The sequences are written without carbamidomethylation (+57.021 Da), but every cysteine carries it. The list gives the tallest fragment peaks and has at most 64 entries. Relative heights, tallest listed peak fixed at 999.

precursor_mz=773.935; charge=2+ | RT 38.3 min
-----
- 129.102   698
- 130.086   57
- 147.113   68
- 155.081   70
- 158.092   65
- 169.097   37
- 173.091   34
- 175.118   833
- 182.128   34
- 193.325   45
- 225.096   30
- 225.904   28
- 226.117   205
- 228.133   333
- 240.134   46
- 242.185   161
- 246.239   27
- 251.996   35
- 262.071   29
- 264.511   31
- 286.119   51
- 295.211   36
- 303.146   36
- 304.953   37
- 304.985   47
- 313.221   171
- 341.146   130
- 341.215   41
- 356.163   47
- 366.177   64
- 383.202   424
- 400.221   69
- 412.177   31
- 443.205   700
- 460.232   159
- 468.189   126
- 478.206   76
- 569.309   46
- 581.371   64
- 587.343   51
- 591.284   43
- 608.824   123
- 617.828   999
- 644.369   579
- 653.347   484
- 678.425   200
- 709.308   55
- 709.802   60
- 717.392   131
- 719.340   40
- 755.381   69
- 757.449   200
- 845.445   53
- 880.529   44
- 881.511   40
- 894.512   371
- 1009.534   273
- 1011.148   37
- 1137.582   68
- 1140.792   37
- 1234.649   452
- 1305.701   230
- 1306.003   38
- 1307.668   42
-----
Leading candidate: IKAPQDHIGAVLER - confident
Calculated monoisotopic mass: 1545.8627 Da; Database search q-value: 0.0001; Species: Mus musculus; Observed mass: 1545.855 Da
Peak assignments:
- y11(2+), 617.828
- y1, 175.118
- y6, 644.369
- y12(2+), 653.347
- y11, 1234.649
- y8, 894.512
- GAV internal, 228.133
- y9, 1009.534
- y12, 1305.701
- PQ internal, 226.117
- y7, 757.449
- b3, 313.221
- b2, 242.185
- y13(2+), 717.392
- PQD internal, 341.146
- y11-H2O(2+), 608.824
- PQDH internal, 478.206
- y3-NH3, 400.221
- y10, 1137.582
- y1-NH3, 158.092
- DHI internal, 366.177
- y5, 587.343
- y10(2+), 569.309
- PQDHI internal, 591.284
- IGAV internal, 341.215
- AP internal, 169.097
- b3-H2O, 295.211

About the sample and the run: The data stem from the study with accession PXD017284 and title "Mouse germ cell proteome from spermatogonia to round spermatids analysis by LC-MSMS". Origin (species): Mus musculus. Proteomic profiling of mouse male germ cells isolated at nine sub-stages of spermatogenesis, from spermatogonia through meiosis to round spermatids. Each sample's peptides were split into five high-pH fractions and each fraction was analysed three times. Conditions of this sample: material: male germ cells; fraction: fraction 3. Enzymatic digestion was performed using trypsin. For these measurements the instrument was Q Exactive HF and fragmentation was done by HCD.